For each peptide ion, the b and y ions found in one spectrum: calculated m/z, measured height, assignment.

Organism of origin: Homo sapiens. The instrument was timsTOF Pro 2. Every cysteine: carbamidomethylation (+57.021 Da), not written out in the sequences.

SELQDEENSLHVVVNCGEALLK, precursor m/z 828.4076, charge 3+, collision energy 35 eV
330.166 5151 b3, 458.225 6431 b4, 573.361 7705 y5, 630.382 3264 y6, 669.864 5713 y12²⁺,
726.406 10000 y13²⁺, 740.849 6938 b13²⁺, 790.384 6069 b14²⁺, 826.943 4082 y15²⁺, 904.456 3572 y8,
955.986 7246 y17²⁺, 1003.524 5254 y9, 1013.499 5049 y18²⁺, 1077.528 4236 y19²⁺, 1102.593 2551 y10,
1112.513 6069 b20²⁺, 1134.070 5049 y20²⁺

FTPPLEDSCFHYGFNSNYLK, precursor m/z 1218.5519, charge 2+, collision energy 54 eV
423.260 10000 y3, 443.229 8789 b4, 537.303 9033 y4, 624.335 8066 y5, 738.378 8228 y6,
800.383 8145 b7, 887.415 5322 b8, 942.468 7339 y8, 1105.531 6289 y9, 1242.590 5728 y10

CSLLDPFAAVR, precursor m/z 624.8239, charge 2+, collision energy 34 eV
361.154 4780 b3, 416.262 8994 y4, 660.383 7358 y6, 775.410 6919 y7, 888.494 5220 y8,
1001.578 10000 y9